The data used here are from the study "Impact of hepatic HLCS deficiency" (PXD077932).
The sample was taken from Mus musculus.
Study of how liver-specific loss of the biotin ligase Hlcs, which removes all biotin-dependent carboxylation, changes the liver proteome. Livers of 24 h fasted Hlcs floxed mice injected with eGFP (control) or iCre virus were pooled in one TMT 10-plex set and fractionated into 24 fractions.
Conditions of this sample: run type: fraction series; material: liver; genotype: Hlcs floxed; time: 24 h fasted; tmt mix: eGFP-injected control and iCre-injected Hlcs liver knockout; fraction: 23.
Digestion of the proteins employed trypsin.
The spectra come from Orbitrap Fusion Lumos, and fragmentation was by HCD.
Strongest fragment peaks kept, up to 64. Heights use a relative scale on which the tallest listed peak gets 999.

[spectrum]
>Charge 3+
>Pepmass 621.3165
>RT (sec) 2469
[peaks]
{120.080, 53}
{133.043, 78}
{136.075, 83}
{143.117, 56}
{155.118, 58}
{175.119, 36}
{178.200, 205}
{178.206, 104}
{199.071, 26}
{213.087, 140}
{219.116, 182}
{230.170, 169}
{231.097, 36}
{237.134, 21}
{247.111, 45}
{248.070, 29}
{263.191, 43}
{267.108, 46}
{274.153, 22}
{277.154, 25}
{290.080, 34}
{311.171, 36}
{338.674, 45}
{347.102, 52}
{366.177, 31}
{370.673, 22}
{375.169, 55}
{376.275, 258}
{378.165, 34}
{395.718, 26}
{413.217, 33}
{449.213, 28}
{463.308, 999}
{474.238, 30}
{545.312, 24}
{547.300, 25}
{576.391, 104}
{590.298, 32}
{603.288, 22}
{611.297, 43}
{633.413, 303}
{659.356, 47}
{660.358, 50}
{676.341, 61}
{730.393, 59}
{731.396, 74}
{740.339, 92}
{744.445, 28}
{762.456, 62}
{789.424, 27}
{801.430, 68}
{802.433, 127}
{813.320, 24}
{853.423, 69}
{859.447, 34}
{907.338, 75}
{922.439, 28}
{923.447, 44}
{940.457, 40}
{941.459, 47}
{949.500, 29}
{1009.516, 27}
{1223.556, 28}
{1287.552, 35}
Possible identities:
1) M(ox)VQVHELSC(cam)EGISK(tmt) 99%
Molecular formula: C75[13C]4H133N20[15N]O26S2 | Monoisotopic mass: 1860.9277 Da | Error: +0.0 ppm | Matched intensity: 63% | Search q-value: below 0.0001 | Source protein: Protein transport protein Sec23B (Sec23b, Q9D662) | Protein positions: 172-185 | Residues the ladder does not order: M1-V2
Fragment annotation:
ion	m/z
y1	376.275
y2	463.308
y3	576.391
y4	633.413
y5	762.456
y7	1009.516
b2	247.111
b3	375.169
b4	474.238
b5	611.297
b6	740.339
b6 2+	370.673
b7	853.423
b8	940.457
y5-H2O	744.445
b3-CH4SO	311.171
b5-CH4SO	547.300
b6-CH4SO	676.341
b7-CH4SO	789.424
b8-H2O	922.439
a2	219.116
internal-VH	237.134
internal-SC(cam)	248.070
internal-HE	267.108
internal-C(cam)E	290.080
internal-C(cam)EG	347.102
internal-VHE	366.177
imm. C(cam)	133.043
whole tag	230.170
b8 isotope	941.459